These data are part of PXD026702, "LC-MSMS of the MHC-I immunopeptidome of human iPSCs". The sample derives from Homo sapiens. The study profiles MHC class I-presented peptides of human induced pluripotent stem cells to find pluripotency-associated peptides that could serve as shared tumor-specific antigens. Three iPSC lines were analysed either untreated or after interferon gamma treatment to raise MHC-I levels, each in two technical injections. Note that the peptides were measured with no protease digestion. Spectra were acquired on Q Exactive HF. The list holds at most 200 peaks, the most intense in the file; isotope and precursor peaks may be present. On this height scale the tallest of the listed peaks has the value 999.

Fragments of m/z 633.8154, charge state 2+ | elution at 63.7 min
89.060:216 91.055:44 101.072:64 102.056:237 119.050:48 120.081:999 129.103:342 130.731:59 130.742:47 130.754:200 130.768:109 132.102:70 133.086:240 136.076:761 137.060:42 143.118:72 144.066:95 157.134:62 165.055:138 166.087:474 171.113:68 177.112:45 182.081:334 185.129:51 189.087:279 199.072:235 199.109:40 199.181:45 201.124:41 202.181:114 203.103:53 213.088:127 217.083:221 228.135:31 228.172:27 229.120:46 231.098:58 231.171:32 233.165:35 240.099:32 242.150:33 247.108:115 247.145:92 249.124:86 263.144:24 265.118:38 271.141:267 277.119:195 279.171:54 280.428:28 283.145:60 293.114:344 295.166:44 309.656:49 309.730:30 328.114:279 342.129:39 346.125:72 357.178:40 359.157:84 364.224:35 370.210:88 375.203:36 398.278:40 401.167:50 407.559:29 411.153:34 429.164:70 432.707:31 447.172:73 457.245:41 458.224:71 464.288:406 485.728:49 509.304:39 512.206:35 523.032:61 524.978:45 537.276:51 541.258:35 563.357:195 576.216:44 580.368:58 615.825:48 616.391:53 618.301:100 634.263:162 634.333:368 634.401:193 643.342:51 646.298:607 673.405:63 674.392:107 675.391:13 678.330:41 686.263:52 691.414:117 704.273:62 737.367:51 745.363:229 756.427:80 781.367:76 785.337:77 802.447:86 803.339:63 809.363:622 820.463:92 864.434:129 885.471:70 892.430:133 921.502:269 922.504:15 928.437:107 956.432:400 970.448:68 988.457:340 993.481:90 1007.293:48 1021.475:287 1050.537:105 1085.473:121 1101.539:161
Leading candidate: DTETEQVKGLF
P(correct): 99%
Modified residues: none; Chemical formula: C55H87N13O21; Bond coverage: 8 of 10; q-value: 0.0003; Source protein: Monofunctional C1-tetrahydrofolate synthase, mitochondrial (MTHFD1L, Q6UB35); Protein's organism: Homo sapiens; Precursor neutral mass: 1265.616 Da; Order taken from the database: D1-T2, K8-G9
Assignments: 101.072 [immonium Q] | 102.056 [immonium E] | 120.081 [immonium F] | 166.087 [y_1] | 189.087 [a_2] | 199.072 [b_2-H2O] | 217.083 [b_2] | 279.171 [y_2] | 328.114 [b_3-H2O] | 346.125 [b_3] | 357.178 [EQV internal] | 359.157 [TEQ internal] | 398.278 [VKGL internal] | 429.164 [b_4-H2O] | 447.172 [b_4] | 458.224 [TEQV internal] | 464.288 [y_4] | 485.728 [b_9-H2O^2+] | 563.357 [y_5] | 576.216 [b_5] | 674.392 [y_6-NH3] | 675.391 [y_6-NH3 isotope] | 686.263 [b_6-H2O] | 691.414 [y_6] | 704.273 [b_6] | 785.337 [b_7-H2O] | 802.447 [y_7-H2O] | 803.339 [b_7] | 820.463 [y_7] | 921.502 [y_8] | 922.504 [y_8 isotope] | 970.448 [b_9-H2O] | 988.457 [b_9] | 1050.537 [y_9] | 1101.539 [b_10]